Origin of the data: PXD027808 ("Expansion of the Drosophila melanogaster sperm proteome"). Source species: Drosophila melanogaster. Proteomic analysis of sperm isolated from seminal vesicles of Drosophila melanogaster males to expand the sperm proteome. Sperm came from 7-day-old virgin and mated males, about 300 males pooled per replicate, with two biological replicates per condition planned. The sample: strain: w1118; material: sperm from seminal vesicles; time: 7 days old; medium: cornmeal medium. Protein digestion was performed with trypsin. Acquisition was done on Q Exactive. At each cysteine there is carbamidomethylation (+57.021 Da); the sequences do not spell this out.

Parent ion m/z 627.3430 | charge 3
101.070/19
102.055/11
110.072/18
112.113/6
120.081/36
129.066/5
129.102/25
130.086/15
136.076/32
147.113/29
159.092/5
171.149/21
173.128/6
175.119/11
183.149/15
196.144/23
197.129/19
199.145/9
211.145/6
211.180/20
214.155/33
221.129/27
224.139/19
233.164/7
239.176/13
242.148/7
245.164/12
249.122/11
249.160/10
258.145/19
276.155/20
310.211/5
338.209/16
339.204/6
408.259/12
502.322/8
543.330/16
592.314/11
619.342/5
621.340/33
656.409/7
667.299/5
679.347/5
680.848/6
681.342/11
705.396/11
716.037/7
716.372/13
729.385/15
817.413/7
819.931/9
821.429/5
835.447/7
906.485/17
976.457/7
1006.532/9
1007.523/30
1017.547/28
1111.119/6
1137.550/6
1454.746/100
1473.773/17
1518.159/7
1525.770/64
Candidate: QLIAPIQSYQVDLIEK, carrying a sodium ion in place of a proton (+21.982 Da) at an undetermined site [40%]
Measured neutral mass: 1879.007 Da
Identified fragments:
a1	101.07
imm(E)	102.06
y1-H2O	129.10
y1-NH3	130.09
imm(Y)	136.08
y1	147.11
int. PI-CO	183.15
int. PI	211.15
a2	214.16
b2-H2O	224.14
b2	242.15
y2-H2O	258.15
y2	276.16
b3-NH3	338.21
int. PIQ	339.20
b4-H2O	408.26
y4	502.32
p-H2O+++	621.34
y11++	679.35
y14++	819.93
y12	1454.75
b13-H2O	1473.77
y13	1525.77